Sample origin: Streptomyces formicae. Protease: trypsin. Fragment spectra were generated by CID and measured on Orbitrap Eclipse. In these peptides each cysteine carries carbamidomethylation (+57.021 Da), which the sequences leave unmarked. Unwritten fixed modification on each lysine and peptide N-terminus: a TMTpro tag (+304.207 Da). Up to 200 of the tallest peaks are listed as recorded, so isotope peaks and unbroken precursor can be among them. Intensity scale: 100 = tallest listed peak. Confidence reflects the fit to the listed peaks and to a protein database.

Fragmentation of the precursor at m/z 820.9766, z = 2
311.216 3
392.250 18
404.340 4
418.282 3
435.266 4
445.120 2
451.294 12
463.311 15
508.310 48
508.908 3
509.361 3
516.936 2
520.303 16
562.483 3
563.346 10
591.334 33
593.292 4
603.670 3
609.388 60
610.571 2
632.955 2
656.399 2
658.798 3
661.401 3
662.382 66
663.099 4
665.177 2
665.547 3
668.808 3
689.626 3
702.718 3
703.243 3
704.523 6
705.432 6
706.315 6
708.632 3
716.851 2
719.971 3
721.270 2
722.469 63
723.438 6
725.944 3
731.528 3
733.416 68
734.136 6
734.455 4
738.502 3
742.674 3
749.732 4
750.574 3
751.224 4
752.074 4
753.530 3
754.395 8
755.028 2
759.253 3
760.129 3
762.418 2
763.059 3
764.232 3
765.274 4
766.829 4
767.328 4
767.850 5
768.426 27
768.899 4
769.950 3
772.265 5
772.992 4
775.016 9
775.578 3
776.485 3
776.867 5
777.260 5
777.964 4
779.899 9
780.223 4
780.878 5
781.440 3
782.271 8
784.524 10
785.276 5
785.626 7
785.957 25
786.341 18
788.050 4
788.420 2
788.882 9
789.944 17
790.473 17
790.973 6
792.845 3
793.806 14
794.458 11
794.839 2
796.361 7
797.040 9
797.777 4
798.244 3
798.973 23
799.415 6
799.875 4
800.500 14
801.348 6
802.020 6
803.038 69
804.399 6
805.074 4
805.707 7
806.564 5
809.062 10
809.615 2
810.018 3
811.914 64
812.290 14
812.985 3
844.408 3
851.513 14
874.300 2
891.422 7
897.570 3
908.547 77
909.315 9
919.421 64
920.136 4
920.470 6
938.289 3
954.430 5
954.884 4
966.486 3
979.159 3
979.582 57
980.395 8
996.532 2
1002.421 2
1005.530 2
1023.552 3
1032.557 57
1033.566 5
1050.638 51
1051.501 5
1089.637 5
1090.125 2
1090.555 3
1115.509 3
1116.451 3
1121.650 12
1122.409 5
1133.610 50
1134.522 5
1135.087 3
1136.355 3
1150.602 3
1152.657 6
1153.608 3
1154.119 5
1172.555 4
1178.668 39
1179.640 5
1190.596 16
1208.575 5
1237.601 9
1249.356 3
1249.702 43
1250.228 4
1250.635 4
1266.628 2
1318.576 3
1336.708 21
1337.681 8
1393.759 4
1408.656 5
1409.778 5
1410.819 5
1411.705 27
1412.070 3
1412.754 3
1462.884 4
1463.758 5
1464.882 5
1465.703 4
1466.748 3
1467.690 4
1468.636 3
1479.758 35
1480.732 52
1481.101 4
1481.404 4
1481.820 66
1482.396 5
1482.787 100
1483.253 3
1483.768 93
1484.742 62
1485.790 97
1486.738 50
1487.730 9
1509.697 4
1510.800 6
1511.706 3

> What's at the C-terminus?
Lysine, i.e. K.

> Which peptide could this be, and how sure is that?
SAGAAAGELTGK (0.99)

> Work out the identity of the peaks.
392.250 = b1 | 520.303 = b3 | 563.346 = a4 | 591.334 = b4 | 609.388 = y3 | 662.382 = b5 | 705.432 = y4-NH3 | 722.469 = y4 | 733.416 = b6 | 851.513 = y5 | 908.547 = y6 | 979.582 = y7 | 1032.557 = b9 | 1033.566 = b9 isotope | 1121.650 = y9 | 1133.610 = b10 | 1178.668 = y10 | 1249.702 = y11

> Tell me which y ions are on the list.
y3, y4, y5, y6, y7, y9, y10 and y11.

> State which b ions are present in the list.
b1, b3, b4, b5, b6, b9 and b10.

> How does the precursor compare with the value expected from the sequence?
Using the theoretical m/z of 820.9768, one obtains an error of -0.2 ppm.